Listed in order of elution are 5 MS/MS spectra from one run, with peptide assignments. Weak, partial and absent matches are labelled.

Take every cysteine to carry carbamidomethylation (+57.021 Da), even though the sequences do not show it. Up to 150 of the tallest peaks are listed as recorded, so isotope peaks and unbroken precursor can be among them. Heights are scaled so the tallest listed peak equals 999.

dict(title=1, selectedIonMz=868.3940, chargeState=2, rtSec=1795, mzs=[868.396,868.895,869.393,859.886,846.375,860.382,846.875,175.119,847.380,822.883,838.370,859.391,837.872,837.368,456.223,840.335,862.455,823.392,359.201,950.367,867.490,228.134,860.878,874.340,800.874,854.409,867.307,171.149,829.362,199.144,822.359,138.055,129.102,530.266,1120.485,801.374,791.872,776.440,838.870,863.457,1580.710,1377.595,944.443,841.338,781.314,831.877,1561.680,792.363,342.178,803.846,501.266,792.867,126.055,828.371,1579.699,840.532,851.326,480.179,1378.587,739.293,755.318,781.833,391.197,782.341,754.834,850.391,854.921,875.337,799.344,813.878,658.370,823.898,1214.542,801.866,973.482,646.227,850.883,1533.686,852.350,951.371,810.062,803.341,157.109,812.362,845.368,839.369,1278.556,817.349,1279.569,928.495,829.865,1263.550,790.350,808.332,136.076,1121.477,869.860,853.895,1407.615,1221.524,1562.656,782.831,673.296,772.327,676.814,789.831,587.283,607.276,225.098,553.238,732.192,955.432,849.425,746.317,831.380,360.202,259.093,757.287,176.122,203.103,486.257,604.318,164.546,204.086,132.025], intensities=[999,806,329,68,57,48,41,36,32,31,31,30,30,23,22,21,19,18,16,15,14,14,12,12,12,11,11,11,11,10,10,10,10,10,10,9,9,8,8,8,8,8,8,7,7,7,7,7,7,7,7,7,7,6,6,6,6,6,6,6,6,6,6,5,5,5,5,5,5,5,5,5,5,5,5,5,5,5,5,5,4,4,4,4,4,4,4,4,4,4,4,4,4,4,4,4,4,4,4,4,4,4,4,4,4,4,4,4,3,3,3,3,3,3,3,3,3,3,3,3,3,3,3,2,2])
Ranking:
  INYACTEGFKGNPSR + a sodium ion in place of a proton (+21.982 Da) (site open) 0.90
Peak assignments:
mz,ion
136.076,immonium Y
157.109,y1-H2O
175.119,y1
176.122,y1 isotope
228.134,b2
342.178,y3-NH3
359.201,y3
360.202,y3 isotope
391.197,b3
456.223,y4-NH3
530.266,y5
658.370,y6
673.296,y12++
746.317,y13-NH3++
754.834,y13++
772.327,b14-H2O++
803.341,y14-NH3++
803.846,y14-NH3++ isotope
859.391,p-H2O++
859.886,p-NH3++
860.382,p-NH3++ isotope
860.878,p-NH3++ 2nd isotope
862.455,y8
863.457,y8 isotope
868.396,p++
868.895,p++ isotope
869.393,p++ 2nd isotope
874.340,b7
875.337,b7 isotope
1263.550,b11
1377.595,b12
1378.587,b12 isotope
1533.686,a14
1561.680,b14

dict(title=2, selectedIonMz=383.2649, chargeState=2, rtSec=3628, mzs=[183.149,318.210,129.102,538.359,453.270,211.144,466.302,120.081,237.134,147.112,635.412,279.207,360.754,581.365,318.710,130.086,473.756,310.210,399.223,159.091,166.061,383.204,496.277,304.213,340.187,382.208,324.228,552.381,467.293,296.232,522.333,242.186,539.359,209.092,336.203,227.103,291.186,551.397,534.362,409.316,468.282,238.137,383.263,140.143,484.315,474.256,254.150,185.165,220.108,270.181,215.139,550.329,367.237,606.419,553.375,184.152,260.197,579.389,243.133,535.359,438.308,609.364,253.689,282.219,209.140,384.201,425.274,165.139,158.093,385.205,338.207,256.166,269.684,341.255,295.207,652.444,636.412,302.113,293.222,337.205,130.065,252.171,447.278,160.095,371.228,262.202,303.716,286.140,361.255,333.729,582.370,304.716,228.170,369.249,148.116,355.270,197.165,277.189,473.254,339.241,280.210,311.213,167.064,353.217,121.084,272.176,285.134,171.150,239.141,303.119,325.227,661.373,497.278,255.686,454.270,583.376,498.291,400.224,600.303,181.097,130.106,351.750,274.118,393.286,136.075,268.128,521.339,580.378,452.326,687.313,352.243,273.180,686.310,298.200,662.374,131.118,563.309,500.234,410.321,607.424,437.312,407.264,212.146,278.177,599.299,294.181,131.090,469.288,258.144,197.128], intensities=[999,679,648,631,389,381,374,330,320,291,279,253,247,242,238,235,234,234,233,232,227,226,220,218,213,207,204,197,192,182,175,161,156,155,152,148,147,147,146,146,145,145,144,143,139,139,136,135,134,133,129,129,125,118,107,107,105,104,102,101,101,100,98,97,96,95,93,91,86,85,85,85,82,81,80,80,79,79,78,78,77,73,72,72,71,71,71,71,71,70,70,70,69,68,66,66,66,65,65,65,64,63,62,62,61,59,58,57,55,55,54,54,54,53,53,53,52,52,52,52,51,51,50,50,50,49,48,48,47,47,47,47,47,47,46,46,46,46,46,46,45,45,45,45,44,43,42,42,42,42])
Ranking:
  LIPKVVP 0.40
  another sequence or form 0.60
Peak assignments:
mz,ion
197.128,y2-H2O
215.139,y2
270.181,y5++
296.232,a3
318.210,y6-NH3++
318.710,y6-NH3++ isotope
324.228,b3
383.263,p++
425.274,y4-NH3
452.326,b4
522.333,y5-NH3
534.362,b5-NH3
551.397,b5
635.412,y6-NH3
636.412,y6-NH3 isotope
652.444,y6

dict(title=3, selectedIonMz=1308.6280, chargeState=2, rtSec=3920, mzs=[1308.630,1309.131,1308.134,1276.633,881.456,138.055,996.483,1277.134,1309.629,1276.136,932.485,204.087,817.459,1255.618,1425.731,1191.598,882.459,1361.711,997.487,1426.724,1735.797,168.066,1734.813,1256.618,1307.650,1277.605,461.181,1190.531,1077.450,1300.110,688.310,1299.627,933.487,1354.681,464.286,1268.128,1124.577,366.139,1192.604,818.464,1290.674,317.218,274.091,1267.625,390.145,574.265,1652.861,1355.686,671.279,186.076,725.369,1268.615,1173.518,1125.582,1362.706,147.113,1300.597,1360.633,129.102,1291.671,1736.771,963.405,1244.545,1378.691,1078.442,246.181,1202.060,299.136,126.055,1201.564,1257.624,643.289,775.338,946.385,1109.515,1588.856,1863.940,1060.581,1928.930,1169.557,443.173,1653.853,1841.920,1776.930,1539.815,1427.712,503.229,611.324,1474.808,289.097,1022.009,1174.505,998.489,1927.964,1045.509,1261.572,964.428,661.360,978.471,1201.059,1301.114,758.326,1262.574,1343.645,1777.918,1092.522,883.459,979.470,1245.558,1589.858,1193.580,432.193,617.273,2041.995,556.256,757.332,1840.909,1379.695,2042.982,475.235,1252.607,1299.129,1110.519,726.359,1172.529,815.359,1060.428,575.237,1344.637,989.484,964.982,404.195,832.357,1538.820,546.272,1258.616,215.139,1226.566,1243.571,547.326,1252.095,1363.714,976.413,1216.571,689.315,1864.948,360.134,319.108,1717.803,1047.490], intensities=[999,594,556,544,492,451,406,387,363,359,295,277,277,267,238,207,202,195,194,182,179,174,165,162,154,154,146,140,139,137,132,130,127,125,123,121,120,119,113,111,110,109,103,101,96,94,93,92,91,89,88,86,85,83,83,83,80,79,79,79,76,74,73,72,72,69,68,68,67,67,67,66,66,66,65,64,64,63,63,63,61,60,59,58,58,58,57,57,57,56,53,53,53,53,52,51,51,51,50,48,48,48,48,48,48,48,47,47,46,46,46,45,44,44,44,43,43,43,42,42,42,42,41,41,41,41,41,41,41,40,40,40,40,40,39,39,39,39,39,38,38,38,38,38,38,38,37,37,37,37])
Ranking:
  ITGCAANSGMNIAVMKN(deam)GVNM(ox)FAVK at M+1 0.90
Explained intensity: 69%
Backbone bonds with an ion: 21 of 24
Residues the ladder does not order: I1-T2, G3-C4, G18-V19
Peak assignments:
mz,ion
129.102,y1-H2O
147.113,y1
215.139,b2
246.181,y2
289.097,int. GCA
317.218,y3
319.108,int. TGC
360.134,int. GCAA
390.145,int. TGCA
404.195,a4
432.193,b4
464.286,y4
475.235,a5
503.229,b5
546.272,a6
547.326,y5-CH4SO
556.256,b6-H2O
574.265,b6
611.324,y5
671.279,b7-NH3
688.310,b7
689.315,b7 isotope
725.369,y6
757.332,b8-H2O
758.326,b8-NH3
775.338,b8
817.459,y8-CH4SO
818.464,y8-CH4SO isotope
832.357,b9
881.456,y8
882.459,y8 isotope
883.459,y8 2nd isotope
932.485,y9-CH4SO
933.487,y9-CH4SO isotope
946.385,b10-NH3
963.405,b10
996.483,y9
997.487,y9 isotope
998.489,y9 2nd isotope
1060.428,b11-NH3
1060.581,y10-CH4SO
1077.450,b11
1092.522,y21++
1124.577,y10
1125.582,y10 isotope
1173.518,b12-NH3
1190.531,b12
1201.059,y23++
1201.564,y23++ isotope
1202.060,y23++ 2nd isotope
1226.566,b24-NH3++
1243.571,b13-H2O
1244.545,b13-NH3
1245.558,b13-NH3 isotope
1255.618,y11
1256.618,y11 isotope
1257.624,y11 2nd isotope
1261.572,b13
1262.574,b13 isotope
1276.136,p-CH4SO++
1276.633,p-CH4SO++ isotope
1277.134,p-CH4SO++ 2nd isotope
1299.129,p-H2O++
1299.627,p-NH3++
1308.134,p++
1308.630,p++ isotope
1309.131,p++ 2nd isotope
1309.629,p++ 3rd isotope
1354.681,y12
1355.686,y12 isotope
1360.633,b14
1425.731,y13
1426.724,y13 isotope
1474.808,y14-CH4SO
1538.820,y14
1539.815,y14 isotope
1588.856,y15-CH4SO
1589.858,y15-CH4SO isotope
1652.861,y15
1653.853,y15 isotope
1734.813,b17
1840.909,y17
1841.920,y17 isotope
1863.940,y18-CH4SO
1864.948,y18-CH4SO isotope
1927.964,y18
2041.995,y19
2042.982,y19 isotope

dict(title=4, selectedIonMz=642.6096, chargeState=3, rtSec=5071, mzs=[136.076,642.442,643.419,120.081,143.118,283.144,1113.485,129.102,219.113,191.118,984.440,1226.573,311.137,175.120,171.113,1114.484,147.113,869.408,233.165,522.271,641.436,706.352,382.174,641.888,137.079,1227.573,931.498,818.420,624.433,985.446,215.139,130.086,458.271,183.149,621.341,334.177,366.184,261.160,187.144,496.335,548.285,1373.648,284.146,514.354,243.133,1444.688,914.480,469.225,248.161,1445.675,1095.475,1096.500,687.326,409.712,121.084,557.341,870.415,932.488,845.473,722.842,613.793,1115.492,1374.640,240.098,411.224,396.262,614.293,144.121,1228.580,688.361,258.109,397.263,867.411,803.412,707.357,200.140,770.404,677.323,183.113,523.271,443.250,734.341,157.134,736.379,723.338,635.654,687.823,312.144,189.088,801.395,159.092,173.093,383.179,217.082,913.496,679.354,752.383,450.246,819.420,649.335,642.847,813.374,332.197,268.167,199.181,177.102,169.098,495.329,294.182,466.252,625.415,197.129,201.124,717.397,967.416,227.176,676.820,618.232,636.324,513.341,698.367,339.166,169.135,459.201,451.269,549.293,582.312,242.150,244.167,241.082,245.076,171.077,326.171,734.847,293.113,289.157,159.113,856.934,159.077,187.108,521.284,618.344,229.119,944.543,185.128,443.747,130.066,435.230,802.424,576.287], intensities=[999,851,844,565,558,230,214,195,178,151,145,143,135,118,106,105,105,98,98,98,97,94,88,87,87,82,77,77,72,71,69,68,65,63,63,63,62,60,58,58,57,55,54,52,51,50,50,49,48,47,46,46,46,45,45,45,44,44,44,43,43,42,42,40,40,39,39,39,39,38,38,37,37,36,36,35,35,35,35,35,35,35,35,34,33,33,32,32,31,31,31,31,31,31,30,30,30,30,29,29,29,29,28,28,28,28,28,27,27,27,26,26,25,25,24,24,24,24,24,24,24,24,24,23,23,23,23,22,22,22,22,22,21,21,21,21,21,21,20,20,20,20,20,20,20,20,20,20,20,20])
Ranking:
  SEGSQEFYEDMVSM(ox)LR at M+2 0.55
  another sequence or form 0.45
Peak assignments:
mz,ion
120.081,immonium F
121.084,immonium F isotope
136.076,immonium Y
137.079,immonium Y isotope
175.120,y1
189.088,a2
217.082,b2
458.271,y4-CH4SO
522.271,y4
523.271,y4 isotope
557.341,y5-CH4SO
618.232,b6
621.341,y5
752.383,y6
803.412,y7-CH4SO
867.411,y7

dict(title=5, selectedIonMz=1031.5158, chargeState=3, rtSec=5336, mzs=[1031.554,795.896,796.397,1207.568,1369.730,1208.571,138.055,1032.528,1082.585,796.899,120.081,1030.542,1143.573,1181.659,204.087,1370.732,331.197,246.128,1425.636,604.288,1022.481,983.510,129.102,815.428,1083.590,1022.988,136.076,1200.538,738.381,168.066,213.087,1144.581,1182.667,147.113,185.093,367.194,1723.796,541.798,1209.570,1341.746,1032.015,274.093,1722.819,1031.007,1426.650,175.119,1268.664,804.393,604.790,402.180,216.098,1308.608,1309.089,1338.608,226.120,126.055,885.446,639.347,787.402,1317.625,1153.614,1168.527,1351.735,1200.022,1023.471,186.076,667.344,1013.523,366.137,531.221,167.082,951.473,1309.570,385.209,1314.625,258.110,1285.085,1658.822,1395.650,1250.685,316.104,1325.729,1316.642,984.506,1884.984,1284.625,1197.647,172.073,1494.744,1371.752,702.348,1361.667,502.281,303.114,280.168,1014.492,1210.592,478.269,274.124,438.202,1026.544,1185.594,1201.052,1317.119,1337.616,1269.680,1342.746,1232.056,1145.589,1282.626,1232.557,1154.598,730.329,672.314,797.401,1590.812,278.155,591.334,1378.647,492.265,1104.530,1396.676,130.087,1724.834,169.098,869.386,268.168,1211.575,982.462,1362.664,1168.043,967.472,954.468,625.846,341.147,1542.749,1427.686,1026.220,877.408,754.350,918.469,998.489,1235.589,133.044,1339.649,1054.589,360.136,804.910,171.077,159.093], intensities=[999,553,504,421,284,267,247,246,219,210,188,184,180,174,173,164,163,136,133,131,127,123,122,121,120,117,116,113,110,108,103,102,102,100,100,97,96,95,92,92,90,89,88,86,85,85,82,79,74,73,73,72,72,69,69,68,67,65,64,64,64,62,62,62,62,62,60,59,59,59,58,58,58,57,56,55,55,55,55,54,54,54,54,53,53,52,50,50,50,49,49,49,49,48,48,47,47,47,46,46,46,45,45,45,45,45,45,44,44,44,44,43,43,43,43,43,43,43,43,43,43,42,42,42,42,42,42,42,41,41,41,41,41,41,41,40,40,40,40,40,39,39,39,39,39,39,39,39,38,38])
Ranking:
  SSEELRIPAVVSTPSISMPQLDM(ox)EFPSK at M+1 0.85
  another sequence or form 0.15
Explained intensity: 35%
Backbone bonds with an ion: 16 of 27
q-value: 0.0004
Residues the ladder does not order: S1-R6, P8-A9, P14-I16, P19-Q20, M23-E24, P26-S27
Peak assignments:
mz,ion
120.081,immonium F
129.102,y1-H2O
130.087,y1-NH3
147.113,y1
268.168,int. PAV
331.197,y3
385.209,int. VSTP
478.269,y4
492.265,b9++
541.798,b10++
591.334,b11++
604.288,y10++
604.790,y10++ isotope
625.846,b12-H2O++
702.348,b6
754.350,y6
804.393,y14-H2O++
815.428,b7
869.386,y7
982.462,y8
983.510,b9
984.506,b9 isotope
1054.589,a10
1082.585,b10
1083.590,b10 isotope
1143.573,y10-CH4SO
1144.581,y10-CH4SO isotope
1145.589,y10-CH4SO 2nd isotope
1181.659,b11
1182.667,b11 isotope
1207.568,y10
1208.571,y10 isotope
1209.570,y10 2nd isotope
1250.685,b12-H2O
1268.664,b12
1338.608,y11
1341.746,a13
1342.746,a13 isotope
1351.735,b13-H2O
1369.730,b13
1370.732,b13 isotope
1425.636,y12
1426.650,y12 isotope
1658.822,y15-CH4SO
1722.819,y15
1884.984,b18

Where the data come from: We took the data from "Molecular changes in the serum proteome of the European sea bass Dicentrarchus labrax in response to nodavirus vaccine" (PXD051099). The specimen is from Dicentrarchus labrax. Proteolytic enzyme: trypsin. MS instrument: Orbitrap Exploris 480.